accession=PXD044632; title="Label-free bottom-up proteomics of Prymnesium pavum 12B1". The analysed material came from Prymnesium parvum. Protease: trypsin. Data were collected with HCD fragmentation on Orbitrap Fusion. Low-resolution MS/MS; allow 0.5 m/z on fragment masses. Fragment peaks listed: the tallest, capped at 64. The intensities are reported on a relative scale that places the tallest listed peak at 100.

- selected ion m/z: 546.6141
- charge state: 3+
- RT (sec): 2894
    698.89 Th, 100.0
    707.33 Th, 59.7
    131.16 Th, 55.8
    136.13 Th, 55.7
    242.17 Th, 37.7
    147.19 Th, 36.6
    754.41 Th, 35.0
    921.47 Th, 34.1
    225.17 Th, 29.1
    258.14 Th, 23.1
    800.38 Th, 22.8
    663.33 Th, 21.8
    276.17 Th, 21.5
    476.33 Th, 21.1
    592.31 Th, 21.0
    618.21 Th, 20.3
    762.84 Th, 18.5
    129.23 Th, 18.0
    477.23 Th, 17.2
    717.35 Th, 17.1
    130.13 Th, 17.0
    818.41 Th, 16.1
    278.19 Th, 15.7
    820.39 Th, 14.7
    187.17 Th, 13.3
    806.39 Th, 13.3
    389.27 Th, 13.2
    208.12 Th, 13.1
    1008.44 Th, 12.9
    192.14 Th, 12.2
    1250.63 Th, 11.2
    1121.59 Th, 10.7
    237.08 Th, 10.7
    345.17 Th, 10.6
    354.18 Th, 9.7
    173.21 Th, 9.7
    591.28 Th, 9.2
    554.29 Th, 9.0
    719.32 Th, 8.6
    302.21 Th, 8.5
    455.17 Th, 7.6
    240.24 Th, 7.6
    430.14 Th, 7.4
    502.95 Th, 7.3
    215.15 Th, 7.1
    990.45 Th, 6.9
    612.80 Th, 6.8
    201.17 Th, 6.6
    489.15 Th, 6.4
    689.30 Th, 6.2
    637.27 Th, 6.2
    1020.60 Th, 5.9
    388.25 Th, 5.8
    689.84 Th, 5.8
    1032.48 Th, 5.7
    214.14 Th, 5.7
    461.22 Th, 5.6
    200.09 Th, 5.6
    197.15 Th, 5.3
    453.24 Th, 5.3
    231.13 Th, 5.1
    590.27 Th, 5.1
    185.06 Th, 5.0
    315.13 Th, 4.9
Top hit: NFSMGLGLVTEARDK
Probability: 70%
Observed mass: 1636.820 Da
Peaks accounted for: y1 147.19; y4 489.15; y5 618.21; y6 719.32; y7 818.41; y14^2 762.84; b7 707.33; b7^2 354.18; b8 820.39; b10 1020.60; y7-H2O 800.38; b7-H2O^2 345.17